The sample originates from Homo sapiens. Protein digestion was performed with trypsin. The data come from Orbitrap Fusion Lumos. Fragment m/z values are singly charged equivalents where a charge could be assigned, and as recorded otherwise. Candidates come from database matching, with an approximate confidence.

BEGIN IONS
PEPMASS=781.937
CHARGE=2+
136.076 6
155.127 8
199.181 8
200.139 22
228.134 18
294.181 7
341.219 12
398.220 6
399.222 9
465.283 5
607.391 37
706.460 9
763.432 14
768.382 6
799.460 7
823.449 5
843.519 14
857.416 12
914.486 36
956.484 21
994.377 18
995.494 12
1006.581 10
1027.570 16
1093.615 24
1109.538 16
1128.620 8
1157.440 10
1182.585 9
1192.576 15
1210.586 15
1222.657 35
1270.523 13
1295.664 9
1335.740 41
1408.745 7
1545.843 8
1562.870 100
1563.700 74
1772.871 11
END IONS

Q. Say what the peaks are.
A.
155.13,y1 +K(+8.01)
607.39,y5
706.46,y6 +V
843.52,y7 +H
1006.58,y8 +Y
1093.62,y9 +S
1222.66,y10 +E
1335.74,y11 +L
228.13,b2 +NL
341.22,b3 +L
857.42,b7
956.48,b8 +V
1182.59,b10 +PE
1295.66,b11 +L
1408.75,b12 +I
200.14,a2
1562.87,p
136.08,immonium Y

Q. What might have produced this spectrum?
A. NLLESYHVPELIK(+8.01) (0.99)

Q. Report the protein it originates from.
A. Leucine-rich PPR motif-containing protein, mitochondrial (LRPPRC, P42704), residues 628 to 640.

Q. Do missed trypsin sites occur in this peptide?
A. None.